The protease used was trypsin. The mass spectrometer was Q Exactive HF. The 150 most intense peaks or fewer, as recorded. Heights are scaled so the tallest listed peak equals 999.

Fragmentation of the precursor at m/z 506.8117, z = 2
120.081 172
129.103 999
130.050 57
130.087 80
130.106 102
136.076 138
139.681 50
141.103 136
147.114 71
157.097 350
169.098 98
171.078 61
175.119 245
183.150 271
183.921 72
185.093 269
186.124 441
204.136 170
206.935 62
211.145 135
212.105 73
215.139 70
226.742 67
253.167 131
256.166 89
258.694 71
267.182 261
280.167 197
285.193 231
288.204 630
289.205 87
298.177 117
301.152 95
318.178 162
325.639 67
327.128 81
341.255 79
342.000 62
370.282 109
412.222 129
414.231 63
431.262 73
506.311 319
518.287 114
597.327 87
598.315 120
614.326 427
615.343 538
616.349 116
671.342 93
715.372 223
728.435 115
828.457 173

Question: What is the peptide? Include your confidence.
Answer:
1) GKVIPSLNGK (prob. 99%)

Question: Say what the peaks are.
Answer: 129.103 y1-H2O | 130.087 y1-NH3 | 130.106 y1-H2O iso1 | 147.114 y1 | 169.098 b2-NH3 | 186.124 b2 | 204.136 y2 | 267.182 b3-H2O | 280.167 int IPS-H2O | 285.193 b3 | 298.177 int IPS | 301.152 y3-NH3 | 318.178 y3 | 341.255 int KVI | 412.222 int PSLN | 414.231 y4-NH3 | 431.262 y4 | 518.287 y5 | 597.327 y6-H2O | 598.315 y6-NH3 | 615.343 y6 | 616.349 y6 iso1 | 728.435 y7

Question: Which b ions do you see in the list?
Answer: b2 and b3.